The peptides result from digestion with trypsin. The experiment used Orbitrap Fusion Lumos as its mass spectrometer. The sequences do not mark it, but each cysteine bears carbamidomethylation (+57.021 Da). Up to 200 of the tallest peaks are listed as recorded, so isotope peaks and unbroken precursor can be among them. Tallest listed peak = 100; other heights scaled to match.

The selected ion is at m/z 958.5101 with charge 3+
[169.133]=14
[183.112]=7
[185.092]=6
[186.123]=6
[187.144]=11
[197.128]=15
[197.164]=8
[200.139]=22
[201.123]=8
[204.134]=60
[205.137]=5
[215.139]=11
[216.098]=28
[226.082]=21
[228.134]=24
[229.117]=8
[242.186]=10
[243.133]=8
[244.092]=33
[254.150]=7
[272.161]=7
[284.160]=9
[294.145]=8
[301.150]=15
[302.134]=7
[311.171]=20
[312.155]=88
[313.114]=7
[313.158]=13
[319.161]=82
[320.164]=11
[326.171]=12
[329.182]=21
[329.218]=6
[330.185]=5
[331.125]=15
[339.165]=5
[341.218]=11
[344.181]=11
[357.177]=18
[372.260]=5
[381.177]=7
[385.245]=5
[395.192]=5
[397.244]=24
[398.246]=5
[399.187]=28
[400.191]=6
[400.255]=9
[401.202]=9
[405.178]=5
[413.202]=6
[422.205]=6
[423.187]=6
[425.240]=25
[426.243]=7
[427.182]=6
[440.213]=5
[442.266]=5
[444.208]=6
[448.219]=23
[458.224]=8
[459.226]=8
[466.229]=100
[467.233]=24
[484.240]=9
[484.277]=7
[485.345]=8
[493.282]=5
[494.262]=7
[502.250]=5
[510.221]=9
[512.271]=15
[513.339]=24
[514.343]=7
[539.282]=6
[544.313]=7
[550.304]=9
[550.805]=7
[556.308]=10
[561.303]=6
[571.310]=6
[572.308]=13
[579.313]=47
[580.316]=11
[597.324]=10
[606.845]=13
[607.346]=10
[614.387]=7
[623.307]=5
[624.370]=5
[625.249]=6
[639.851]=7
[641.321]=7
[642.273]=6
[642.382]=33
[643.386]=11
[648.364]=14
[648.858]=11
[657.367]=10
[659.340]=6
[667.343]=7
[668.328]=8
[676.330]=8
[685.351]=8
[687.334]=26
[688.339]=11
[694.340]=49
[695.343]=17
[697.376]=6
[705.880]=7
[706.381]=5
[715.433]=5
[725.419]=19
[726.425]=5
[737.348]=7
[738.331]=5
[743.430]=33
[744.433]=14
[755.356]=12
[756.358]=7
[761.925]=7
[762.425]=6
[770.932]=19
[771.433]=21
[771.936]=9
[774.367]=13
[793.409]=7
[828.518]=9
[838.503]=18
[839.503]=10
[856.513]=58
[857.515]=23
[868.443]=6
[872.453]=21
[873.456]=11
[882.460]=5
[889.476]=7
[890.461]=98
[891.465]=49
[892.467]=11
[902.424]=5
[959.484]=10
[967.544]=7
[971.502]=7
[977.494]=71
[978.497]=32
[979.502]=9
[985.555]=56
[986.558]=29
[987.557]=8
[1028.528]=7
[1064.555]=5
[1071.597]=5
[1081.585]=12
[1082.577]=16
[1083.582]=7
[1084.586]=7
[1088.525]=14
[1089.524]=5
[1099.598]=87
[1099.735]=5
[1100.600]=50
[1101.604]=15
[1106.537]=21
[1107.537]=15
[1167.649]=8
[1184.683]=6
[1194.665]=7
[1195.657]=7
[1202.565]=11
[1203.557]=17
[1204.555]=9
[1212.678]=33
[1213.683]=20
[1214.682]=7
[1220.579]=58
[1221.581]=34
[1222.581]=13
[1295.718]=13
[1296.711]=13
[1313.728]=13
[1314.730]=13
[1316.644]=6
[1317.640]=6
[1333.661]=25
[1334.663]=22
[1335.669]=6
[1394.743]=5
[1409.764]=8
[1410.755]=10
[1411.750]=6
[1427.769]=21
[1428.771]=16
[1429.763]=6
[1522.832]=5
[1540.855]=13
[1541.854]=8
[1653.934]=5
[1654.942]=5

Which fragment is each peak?
- 204.134: y2 +GK
- 319.161: y3 +N[+0.9840]
- 466.229: y4 +F
- 579.313: y5 +I
- 694.340: y6 +D
- 793.409: y7 +V
- 890.461: y8 +P
- 977.494: y9 +S
- 1106.537: y10 +E
- 1220.579: y11 +N
- 1333.661: y12 +L
- 242.186: b2 +KL
- 329.218: b3 +S
- 400.255: b4 +A
- 513.339: b5 +L
- 642.382: b6 +E
- 743.430: b7 +T
- 856.513: b8 +I
- 985.555: b9 +E
- 493.282: b9^2
- 1099.598: b10 +N
- 550.304: b10^2
- 1212.678: b11 +L
- 606.845: b11^2
- 1313.728: b12 +T
- 657.367: b12^2
- 1427.769: b13 +N
- 1540.855: b14 +L
- 770.932: b14^2
- 1653.934: b15 +L
- 186.123: y2-H2O
- 301.150: y3-H2O
- 302.134: y3-NH3
- 448.219: y4-H2O
- 676.330: y6-H2O
- 872.453: y8-H2O
- 1088.525: y10-H2O
- 1202.565: y11-H2O
- 1203.557: y11-NH3
- 624.370: b6-H2O
- 725.419: b7-H2O
- 838.503: b8-H2O
- 967.544: b9-H2O
- 484.277: b9-H2O^2
- 1081.585: b10-H2O
- 1082.577: b10-NH3
- 1194.665: b11-H2O
- 1195.657: b11-NH3
- 1295.718: b12-H2O
- 1296.711: b12-NH3
- 648.364: b12-H2O^2
- 1409.764: b13-H2O
- 1410.755: b13-NH3
- 705.880: b13-NH3^2
- 761.925: b14-H2O^2
- 372.260: a4
- 485.345: a5
- 614.387: a6
- 715.433: a7
- 828.518: a8
- 1071.597: a10
- 1184.683: a11
- 169.133: int(PV-CO)
- 183.112: int(LS-H2O)
- 185.092: int(SP)
- 187.144: int(TI-CO)
- 197.128: int(PV)
- 200.139: int(NL-CO)
- 201.123: int(LS)
- 215.139: int(TI)
- 216.098: int(TN)
- 226.082: int(EN-H2O)
- 228.134: int(NL)
- 229.117: int(DI)
- 243.133: int(LE)
- 244.092: int(EN)
- 254.150: int(LSA-H2O)
- 272.161: int(LSA)
- 284.160: int(SPV)
- 311.171: int(NLT-H2O)
- 312.155: int(PVD)
- 313.114: int(NES-H2O)
- 326.171: int(LET-H2O)
- 329.182: int(NLT)
- 331.125: int(NES)
- 339.165: int(IEN-H2O)
- 341.218: int(NLL)
- 344.181: int(LET)
- 357.177: int(IEN)
- 385.245: int(LSAL)
- 399.187: int(SPVD)
- 401.202: int(SALE)
- 413.202: int(ESPV)
- 425.240: int(PVDI)
- 442.266: int(LTNL)
- 444.208: int(LNES)
- 458.224: int(TIEN)
- 572.308: int(PVDIF)
- 687.334: int(PVDIFN[+0.9840])
- 205.137: y2 iso1
- 313.158: int(PVD) iso1
- 320.164: y3 iso1
- 330.185: int(NLT) iso1
- 400.191: int(SPVD) iso1
- 426.243: int(PVDI) iso1
- 467.233: y4 iso1
- 514.343: b5 iso1
- 550.805: b10^2 iso1
- 580.316: y5 iso1
- 607.346: b11^2 iso1
- 643.386: b6 iso1
- 688.339: int(PVDIFN[+0.9840]) iso1
- 695.343: y6 iso1
- 706.381: b13-NH3^2 iso1
- 726.425: b7-H2O iso1
- 744.433: b7 iso1
- 762.425: b14-H2O^2 iso1
- 771.433: b14^2 iso1
- 771.936: b14^2 iso2
- 839.503: b8-H2O iso1
- 857.515: b8 iso1
- 873.456: y8-H2O iso1
- 891.465: y8 iso1
- 892.467: y8 iso2
- 978.497: y9 iso1
- 979.502: y9 iso2
- 986.558: b9 iso1
- 987.557: b9 iso2
- 1083.582: b10-NH3 iso1
- 1084.586: b10-NH3 iso2
- 1089.524: y10-H2O iso1
- 1100.600: b10 iso1
- 1101.604: b10 iso2
- 1107.537: y10 iso1
- 1204.555: y11-NH3 iso1
- 1213.683: b11 iso1
- 1214.682: b11 iso2
- 1221.581: y11 iso1
- 1222.581: y11 iso2
- 1314.730: b12 iso1
- 1334.663: y12 iso1
- 1335.669: y12 iso2
- 1411.750: b13-NH3 iso1
- 1428.771: b13 iso1
- 1429.763: b13 iso2
- 1541.854: b14 iso1
- 1654.942: b15 iso1

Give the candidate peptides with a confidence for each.
KLSALETIENLTNLLNESPVDIFN[+0.9840]GK
Match confidence: almost certain